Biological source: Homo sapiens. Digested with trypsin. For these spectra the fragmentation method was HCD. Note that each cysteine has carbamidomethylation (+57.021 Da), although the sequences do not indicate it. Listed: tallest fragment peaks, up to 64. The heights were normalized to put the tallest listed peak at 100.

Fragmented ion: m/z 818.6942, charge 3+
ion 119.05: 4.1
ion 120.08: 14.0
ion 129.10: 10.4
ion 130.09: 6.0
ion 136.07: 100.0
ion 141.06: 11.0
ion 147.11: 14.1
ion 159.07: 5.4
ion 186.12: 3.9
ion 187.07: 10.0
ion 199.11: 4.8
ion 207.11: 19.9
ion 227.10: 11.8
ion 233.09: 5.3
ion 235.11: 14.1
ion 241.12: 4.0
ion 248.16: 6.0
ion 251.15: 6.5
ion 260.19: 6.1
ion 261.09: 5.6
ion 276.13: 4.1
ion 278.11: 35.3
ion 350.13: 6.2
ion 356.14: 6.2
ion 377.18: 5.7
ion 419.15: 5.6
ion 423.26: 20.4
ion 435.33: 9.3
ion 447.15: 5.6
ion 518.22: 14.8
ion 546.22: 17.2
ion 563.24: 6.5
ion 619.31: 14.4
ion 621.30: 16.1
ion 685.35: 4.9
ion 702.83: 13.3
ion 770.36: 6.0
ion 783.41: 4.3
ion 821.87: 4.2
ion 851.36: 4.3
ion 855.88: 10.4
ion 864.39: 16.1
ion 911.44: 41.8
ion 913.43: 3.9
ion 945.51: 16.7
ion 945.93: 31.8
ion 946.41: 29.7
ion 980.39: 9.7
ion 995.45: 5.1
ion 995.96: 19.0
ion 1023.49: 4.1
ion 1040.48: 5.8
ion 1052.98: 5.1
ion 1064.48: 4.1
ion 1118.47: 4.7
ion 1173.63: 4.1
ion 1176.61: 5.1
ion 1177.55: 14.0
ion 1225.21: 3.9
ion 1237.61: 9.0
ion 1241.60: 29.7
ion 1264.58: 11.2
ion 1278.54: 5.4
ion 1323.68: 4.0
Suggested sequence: GEYNVYSTFQSHEPEFDYLK selected as M+1
Estimated confidence: 90%
Other contenders: none
Modifications: none | Calculated monoisotopic mass: 2452.0859 Da | Backbone bonds with an ion: 14 of 19 | Order taken from the database: G1-E2, S7-T8, F9-Q10, P14-E15, F16-D17
Assignments:
immonium F 120.08
y1-H2O 129.10
y1-NH3 130.09
immonium Y 136.07
y1 147.11
a2 159.07
b2 187.07
internal EP-CO 199.11
internal EP 227.10
y2 260.19
internal FQ 276.13
internal YN 278.11
b3 350.13
internal EPE 356.14
internal YNV 377.18
y3 423.26
b4-NH3 447.15
b5-NH3 546.22
b5 563.24
y5 685.35
y12²⁺ 770.36
y14-NH3²⁺ 855.88
y14²⁺ 864.39
y7 911.44
y15²⁺ 945.93
y16²⁺ 995.45
y8 1040.48
y9 1177.55
y10 1264.58